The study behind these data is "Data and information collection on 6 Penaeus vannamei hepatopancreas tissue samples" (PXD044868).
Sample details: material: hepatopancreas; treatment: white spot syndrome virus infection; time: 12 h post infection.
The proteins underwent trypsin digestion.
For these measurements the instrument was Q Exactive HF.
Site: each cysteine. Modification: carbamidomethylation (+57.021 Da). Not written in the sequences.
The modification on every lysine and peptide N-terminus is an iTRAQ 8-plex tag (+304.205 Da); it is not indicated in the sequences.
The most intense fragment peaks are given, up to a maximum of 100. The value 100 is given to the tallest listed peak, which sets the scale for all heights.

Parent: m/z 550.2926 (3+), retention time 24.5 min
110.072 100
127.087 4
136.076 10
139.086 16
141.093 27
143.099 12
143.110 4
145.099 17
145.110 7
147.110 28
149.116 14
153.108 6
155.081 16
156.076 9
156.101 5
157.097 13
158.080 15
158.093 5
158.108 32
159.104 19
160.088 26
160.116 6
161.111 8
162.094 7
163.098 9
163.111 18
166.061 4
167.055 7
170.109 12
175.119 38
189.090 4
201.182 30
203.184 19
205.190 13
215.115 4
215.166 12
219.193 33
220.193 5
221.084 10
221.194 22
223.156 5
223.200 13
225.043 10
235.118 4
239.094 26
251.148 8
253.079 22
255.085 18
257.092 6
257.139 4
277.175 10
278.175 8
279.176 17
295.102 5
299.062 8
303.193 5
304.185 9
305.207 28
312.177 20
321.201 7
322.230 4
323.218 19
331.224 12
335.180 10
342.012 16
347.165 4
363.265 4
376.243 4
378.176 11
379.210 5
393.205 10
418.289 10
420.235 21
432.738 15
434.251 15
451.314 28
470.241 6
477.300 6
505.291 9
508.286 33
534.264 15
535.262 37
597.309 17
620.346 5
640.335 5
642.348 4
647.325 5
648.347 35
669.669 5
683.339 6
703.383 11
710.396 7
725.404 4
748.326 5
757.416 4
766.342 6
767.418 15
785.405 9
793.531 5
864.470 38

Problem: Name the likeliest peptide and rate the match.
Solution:
1. DN(deam)LHPGIGVEHR (confidence 99%)

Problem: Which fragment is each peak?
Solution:
imm. H	110.072
y1-NH3+	158.093
y1+	175.119
y2+	312.177
b4++	393.205
b1+	420.235
y8++	432.738
b6++	470.241
b2+	535.262
y5+	597.309
a3+	620.346
b3+	648.347
y6+	710.396
a4+	757.416
y7+	767.418
b4+	785.405
y8+	864.470

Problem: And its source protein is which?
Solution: Glucosidase II subunit alpha (C7M84_001073, A0A3R7PRD0), residues 533 to 544.